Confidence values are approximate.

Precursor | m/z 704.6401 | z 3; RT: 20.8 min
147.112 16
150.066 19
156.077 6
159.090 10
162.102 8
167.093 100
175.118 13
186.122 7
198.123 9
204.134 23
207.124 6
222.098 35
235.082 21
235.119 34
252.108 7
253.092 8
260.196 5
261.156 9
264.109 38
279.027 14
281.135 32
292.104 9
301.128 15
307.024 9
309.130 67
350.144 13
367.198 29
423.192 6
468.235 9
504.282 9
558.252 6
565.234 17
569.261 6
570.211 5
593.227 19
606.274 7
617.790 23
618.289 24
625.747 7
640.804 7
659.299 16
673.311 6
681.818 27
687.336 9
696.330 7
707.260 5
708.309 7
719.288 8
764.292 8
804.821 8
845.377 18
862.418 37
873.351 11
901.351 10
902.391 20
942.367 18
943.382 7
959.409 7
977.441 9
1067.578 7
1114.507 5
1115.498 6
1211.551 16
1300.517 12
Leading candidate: H(+57.02)NPDENHPHDPFNHYGK (65%); (+57.02)-HNPDENHPHDPFNHYGK (25%)
From protein: N-acetyl-alpha-D-glucosaminyl-diphospho-ditrans,octacis-undecaprenol 4-epimerase (gnu, Q8X7P7)
Taxon: Escherichia coli
Measured neutral mass: 2110.898 Da
Assignments for the leading candidate: 167.093 [a1] | 309.130 [b2] | 862.418 [y7] | 235.119 [int. HP] | 281.135 [a2] | 367.198 [y3] | 618.289 [y5] | 204.134 [y2] | 902.391 [y15++] | 593.227 [int. PDENH] | 845.377 [y7-NH3] | 1211.551 [y10] | 147.112 [y1] | 301.128 [int. HY] | 350.144 [int. PHD] | 873.351 [b14++] | 901.351 [b7] | 977.441 [y8] | 292.104 [b2-NH3] | 804.821 [b13++] | 764.292 [b6] | 253.092 [int. HD] | 625.747 [b10++] | 252.108 [int. NH] | 708.309 [int. PHDPFN] | 186.122 [y2-H2O] | 959.409 [y16++] | 606.274 [y10++] | 423.192 [y7-NH3++] | 207.124 [int. HP-CO] | 1114.507 [y9]

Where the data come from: Material from Escherichia coli was analysed. The proteins were cleaved with trypsin. For these measurements the instrument was Q Exactive and fragmentation was done by HCD.